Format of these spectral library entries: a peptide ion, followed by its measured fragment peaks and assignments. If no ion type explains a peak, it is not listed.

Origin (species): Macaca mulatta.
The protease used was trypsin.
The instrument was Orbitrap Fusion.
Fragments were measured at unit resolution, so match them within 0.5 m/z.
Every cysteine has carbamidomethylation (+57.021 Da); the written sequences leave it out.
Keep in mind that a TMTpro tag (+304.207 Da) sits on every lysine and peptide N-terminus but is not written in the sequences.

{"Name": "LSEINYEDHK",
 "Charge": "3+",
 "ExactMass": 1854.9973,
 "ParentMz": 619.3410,
 "peak_list": [[294.73,29,"y2++"],[352.20,14,"y3++"],[418.34,12,"b1"],[451.34,100,"y1"],[452.28,16,"y1 13C"],[498.22,20,"y5++"],[512.70,12,"b6++"],[555.29,17,"y6++"],[588.38,53,"y2"],[589.36,11,"y2 13C"],[611.80,25,"y7++"],[613.33,67,"precursor-H2O+++"],[634.37,56,"b3"],[635.31,15,"b3 13C"],[703.45,98,"y3"],[704.42,25,"y3 13C"],[719.82,15,"y9++"],[747.52,41,"b4"],[748.38,12,"b4 13C"],[814.45,12,"y4-H2O"],[832.45,21,"y4"],[833.53,15,"y4 13C"],[861.51,65,"b5"],[862.52,26,"b5 13C"],[1024.58,12,"b6"],[1153.65,22,"b7"],[1154.62,13,"b7 13C"],[1268.59,55,"b8"],[1269.71,24,"b8 13C"]]}
Confidence: very strong, 99%

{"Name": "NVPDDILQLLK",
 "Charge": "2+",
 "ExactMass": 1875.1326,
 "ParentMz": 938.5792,
 "peak_list": [[419.29,28,"b1"],[451.40,59,"y1"],[518.32,50,"b2"],[564.48,34,"y2"],[677.47,31,"y3"],[730.46,30,"b4"],[805.67,35,"y4"],[845.44,49,"b5"],[846.48,23,"b5 13C"],[918.62,25,"y5"],[1031.71,35,"y6"],[1032.83,29,"y6 13C"],[1071.66,29,"b7"],[1146.82,32,"y7"],[1199.85,27,"b8"],[1312.82,28,"b9"],[1313.79,27,"b9 13C"],[1358.86,100,"y9"],[1359.95,88,"y9 13C"],[1425.87,31,"b10"]]}
Confidence: very strong, 99%

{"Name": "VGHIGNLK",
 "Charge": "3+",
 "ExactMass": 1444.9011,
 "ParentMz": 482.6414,
 "peak_list": [[356.27,23,"b4++"],[384.81,18,"b5++"],[441.80,49,"b6++"],[451.39,98,"y1"],[452.40,17,"y1 13C"],[461.36,18,"b2"],[476.89,100,"precursor-H2O+++"],[498.33,48,"b7++"],[522.06,13,"y7++"],[564.53,45,"y2"],[570.42,15,"a3"],[598.41,96,"b3"],[599.41,34,"b3 13C"],[678.50,18,"y3"],[735.59,77,"y4"],[736.53,23,"y4 13C"]]}
Confidence: very strong, 99%

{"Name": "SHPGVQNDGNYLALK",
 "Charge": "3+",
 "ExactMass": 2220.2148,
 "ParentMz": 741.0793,
 "peak_list": [[451.32,77,"y1"],[529.33,58,"b2"],[564.48,58,"y2"],[570.35,43,"b8++"],[635.47,84,"y3"],[655.82,22,"b10++"],[735.18,18,"precursor-H2O+++"],[748.57,35,"y4"],[749.51,12,"y4 13C"],[793.98,94,"b12++"],[829.49,100,"b13++"],[847.04,44,"y13++"],[886.01,44,"b14++"],[911.66,16,"y5"],[1024.64,18,"b7"],[1082.68,21,"y7"]]}
Confidence: very strong, 99%